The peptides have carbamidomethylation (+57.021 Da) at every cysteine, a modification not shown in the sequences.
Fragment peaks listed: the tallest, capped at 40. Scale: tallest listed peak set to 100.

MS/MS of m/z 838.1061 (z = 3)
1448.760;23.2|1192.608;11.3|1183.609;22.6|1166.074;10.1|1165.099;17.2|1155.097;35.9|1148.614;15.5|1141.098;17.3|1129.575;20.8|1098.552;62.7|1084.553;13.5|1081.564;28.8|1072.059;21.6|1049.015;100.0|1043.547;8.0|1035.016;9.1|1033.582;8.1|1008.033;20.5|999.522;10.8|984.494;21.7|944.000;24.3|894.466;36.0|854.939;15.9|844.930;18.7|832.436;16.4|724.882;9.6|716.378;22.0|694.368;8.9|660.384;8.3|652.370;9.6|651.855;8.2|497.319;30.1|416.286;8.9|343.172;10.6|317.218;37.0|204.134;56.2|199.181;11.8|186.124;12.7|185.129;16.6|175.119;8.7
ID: RGEPLVVSQDEGVRADTSAEVLGK
Reliability: 90%
Competing matches: none in contention
Modified residues: none; Precursor mass error: +1.4 ppm; Bond coverage: 10 of 23; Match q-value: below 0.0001; Organism: Frankia alni; Neutral mass: 2511.296 Da; Order not fixed by the main ion series: R1-E3, P4-V6, V7-D10, G12-D16, T17-A19
Explained peaks: {"b20²⁺": 1049.02, "b21²⁺": 1098.55, "y2": 204.13, "y3": 317.22, "b22²⁺": 1155.10, "b10": 1081.56, "b23²⁺": 1183.61, "y14²⁺": 716.38, "b19²⁺": 984.49, "y11-NH3": 1129.58, "y22-H2O²⁺": 1141.10, "p-NH3³⁺": 832.44, "b16²⁺": 854.94, "y2-H2O": 186.12, "b11-H2O": 1192.61, "b3": 343.17, "b6": 652.37, "y4": 416.29, "y13²⁺": 651.86}

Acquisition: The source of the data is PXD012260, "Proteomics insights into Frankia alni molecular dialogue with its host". Sample organism: Frankia alni ACN14a. Sample details: strain: ACN14a. Protein digestion was performed with trypsin. Recorded on Q Exactive.